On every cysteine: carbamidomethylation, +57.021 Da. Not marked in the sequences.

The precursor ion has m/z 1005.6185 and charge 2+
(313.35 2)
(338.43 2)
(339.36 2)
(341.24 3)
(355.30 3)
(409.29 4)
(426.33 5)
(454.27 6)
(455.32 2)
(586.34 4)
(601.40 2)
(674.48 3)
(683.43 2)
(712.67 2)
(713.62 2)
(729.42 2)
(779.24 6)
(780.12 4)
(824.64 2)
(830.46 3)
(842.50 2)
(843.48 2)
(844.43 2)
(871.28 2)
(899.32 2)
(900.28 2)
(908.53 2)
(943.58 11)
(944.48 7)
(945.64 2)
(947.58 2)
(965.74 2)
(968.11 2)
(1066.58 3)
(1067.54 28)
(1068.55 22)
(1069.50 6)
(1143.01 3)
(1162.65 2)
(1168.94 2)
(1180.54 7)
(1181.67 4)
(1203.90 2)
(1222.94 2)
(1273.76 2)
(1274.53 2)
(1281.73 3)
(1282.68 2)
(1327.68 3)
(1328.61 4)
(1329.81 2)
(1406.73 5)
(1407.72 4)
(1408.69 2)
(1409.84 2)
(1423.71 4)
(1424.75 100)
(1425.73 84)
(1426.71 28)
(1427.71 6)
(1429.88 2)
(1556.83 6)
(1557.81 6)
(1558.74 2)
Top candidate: VGIALK[+4.0251]PFLPQLQTTFTK[+4.0251], firm
Modifications: a SILAC label on K6 and a SILAC label on K18
Chemical formula: C96H148[2H]8N22O24
Calculated mass: 2009.2165 Da
Precursor error: +3.0 ppm
Matched intensity: 72%
Bond coverage: 9 of 17
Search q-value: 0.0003
Protein: Stalled ribosome sensor GCN1 (GCN1, Q92616)
Residues: 2337-2354
Species: Homo sapiens
Measured neutral mass: 2009.222 Da
Annotation:
* 601.40 = y5
* 729.42 = y6
* 842.50 = y7
* 1067.54 = y9
* 1180.54 = y10
* 1327.68 = y11
* 1424.75 = y12
* 1556.83 = y13
* 341.24 = b4
* 454.27 = b5
* 586.34 = b6
* 683.43 = b7
* 830.46 = b8
* 943.58 = b9
* 1281.73 = b12
* 1409.84 = b13
* 1162.65 = y10-H2O
* 1406.73 = y12-H2O
* 426.33 = a5
* 455.32 = b5 13C
* 944.48 = b9 13C
* 1068.55 = y9 13C
* 1181.67 = y10 13C
* 1282.68 = b12 13C
* 1425.73 = y12 13C
* 1557.81 = y13 13C

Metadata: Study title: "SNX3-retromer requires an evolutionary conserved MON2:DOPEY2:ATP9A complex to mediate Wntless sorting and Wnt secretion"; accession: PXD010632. The sample was sourced from Homo sapiens. Recorded for this sample: strain: RPE-1; material: cell lysate; extract: GFP nanotrap immunoprecipitation; silac channels: GFP (light), GFP-SNX3 (medium), GFP-SNX12 (heavy). Proteins were cut into peptides with trypsin. The measurements used LTQ Orbitrap Velos as the mass spectrometer and CID for fragmentation. Expect fragment mass errors of up to 0.5 m/z.